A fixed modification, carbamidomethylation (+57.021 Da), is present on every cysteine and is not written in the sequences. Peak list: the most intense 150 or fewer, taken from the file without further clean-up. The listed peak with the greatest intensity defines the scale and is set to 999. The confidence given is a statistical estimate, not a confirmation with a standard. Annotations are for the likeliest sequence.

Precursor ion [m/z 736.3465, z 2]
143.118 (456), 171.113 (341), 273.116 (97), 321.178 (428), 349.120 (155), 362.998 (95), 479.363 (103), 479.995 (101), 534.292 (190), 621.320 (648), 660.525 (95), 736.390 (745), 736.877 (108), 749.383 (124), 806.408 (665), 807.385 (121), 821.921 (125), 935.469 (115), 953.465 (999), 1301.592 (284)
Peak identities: y10 = 953.465, y9 = 806.408, y7 = 621.320, a2 = 143.118, y3 = 321.178, b2 = 171.113, y13 = 1301.592, y6 = 534.292, internal-SNM(+15.99) = 349.120, y8 = 749.383, y10-H2O = 935.469
Candidate sequences: {"AVSNM(+15.99)FGQSGGVSSK": "very strong"}
Elemental formula: C60H98N18O23S | Monoisotopic mass: 1470.6773 Da | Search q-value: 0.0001

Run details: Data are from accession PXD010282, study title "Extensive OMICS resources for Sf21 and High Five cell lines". Species listed for the study: Spodoptera frugiperda and Trichoplusia ni. Recorded for this sample: strain: High Five; material: cells; extract: tryptic peptides, high pH reversed-phase prefractionated; method: MaxQuant Andromeda peak list, HCD FTMS. Cleavage enzyme: trypsin. Processing: isotope clusters collapsed and converted to charge 1; other peaks left as measured.